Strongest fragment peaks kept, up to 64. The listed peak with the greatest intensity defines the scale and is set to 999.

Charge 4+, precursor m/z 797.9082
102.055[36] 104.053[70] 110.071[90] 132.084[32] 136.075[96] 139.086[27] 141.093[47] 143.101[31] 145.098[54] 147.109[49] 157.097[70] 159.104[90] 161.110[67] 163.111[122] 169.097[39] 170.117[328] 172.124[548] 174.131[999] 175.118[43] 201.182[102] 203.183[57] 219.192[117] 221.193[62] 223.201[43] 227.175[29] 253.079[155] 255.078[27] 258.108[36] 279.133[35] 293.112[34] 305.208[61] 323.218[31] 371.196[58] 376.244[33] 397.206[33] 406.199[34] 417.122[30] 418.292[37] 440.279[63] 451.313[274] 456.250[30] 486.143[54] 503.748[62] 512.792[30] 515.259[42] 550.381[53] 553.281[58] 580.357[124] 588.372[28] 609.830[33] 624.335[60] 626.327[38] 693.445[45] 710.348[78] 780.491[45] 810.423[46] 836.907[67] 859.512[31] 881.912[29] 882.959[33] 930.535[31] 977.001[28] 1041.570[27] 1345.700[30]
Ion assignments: 451.313: y1, 580.357: y2, 693.445: y3, 780.491: y4, 1041.570: y7, 418.292: b1, 102.055: imm(E), 104.053: imm(M), 136.075: imm(Y)
Proposed sequence: [iTRAQ8plex]-LC[Carbamidomethyl]YVALDFEQEMTTAASSSSLEK[iTRAQ8plex]
Assignment confidence: fairly confident, 90%
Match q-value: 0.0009

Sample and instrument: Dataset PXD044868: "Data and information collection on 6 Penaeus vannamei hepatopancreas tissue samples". Source organism: Penaeus vannamei. Sample details: material: hepatopancreas; treatment: white spot syndrome virus infection; time: 12 h post infection. Proteins were digested with trypsin. The peptides were measured on Q Exactive HF.